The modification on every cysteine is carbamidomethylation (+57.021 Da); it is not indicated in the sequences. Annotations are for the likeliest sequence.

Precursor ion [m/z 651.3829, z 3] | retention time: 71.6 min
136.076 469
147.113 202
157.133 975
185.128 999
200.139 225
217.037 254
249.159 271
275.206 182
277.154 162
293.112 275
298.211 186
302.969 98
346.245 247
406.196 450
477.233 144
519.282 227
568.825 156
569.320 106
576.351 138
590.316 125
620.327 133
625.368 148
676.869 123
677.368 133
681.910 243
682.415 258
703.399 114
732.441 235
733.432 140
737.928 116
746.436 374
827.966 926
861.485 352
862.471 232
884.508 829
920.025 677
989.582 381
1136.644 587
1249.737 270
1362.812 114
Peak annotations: 147.113 y1+, 275.206 y2+, 346.245 y3+, 576.351 y5+, 732.441 y7+, 861.485 y8+, 989.582 y9+, 1136.644 y10+, 568.825 y10++, 1249.737 y11+, 625.368 y11++, 1362.812 y12+, 681.910 y12++, 746.436 y13++, 827.966 y14++, 884.508 y15++, 920.025 y16++, 185.128 b2+, 298.211 b3+, 590.316 b5+, 703.399 b6+, 157.133 a2+, 200.139 int AK, 249.159 int IY-CO, 277.154 int IY, 293.112 int YE, 406.196 int IYE, 477.233 int AIYE, 519.282 int IYEL, 136.076 immonium Y, 682.415 y12++ 13C
Candidates: {"IAIYELLFKEGVMVAKK": "very high"}
Modified residues: none
Molecular formula: C93H154N20O23S
Monoisotopic mass: 1951.1216 Da
Precursor mass error: +2.7 ppm
Matched intensity: 89%
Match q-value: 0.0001
Organism: Homo sapiens
Observed mass: 1951.127 Da
Residues the ladder does not order: G11-V12, M13-V14

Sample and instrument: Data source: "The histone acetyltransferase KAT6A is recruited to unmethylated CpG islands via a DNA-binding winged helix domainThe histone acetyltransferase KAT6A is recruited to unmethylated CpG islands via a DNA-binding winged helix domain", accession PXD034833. The specimen is from Homo sapiens. The sample: strain: HEK293; material: cells; extract: FLAG immunoprecipitation. The digesting enzyme was trypsin. Instrument and fragmentation method: Q Exactive HF, HCD.